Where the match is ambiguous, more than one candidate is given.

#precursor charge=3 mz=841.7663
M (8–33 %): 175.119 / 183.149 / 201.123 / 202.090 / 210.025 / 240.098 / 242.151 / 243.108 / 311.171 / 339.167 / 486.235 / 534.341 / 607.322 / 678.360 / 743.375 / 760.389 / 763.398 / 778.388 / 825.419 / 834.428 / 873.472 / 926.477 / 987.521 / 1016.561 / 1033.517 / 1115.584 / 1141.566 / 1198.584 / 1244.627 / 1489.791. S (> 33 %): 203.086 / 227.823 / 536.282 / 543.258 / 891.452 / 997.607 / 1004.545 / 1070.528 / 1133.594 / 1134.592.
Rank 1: QLLSGNFINQEFQIGASSNQTVK - 90%
Modified residues: none
Backbone bonds with an ion: 10 of 22
Explained peaks: {"242.15": "b2+", "743.38": "b7-NH3+", "760.39": "b7+", "763.40": "y7+", "834.43": "y8+", "873.47": "b8+", "891.45": "y9+", "987.52": "b9+", "1004.55": "y10+", "1115.58": "b10+", "1141.57": "y21++", "1244.63": "b11+"}

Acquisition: Proteolysis: trypsin. Measured on Orbitrap Exploris 240.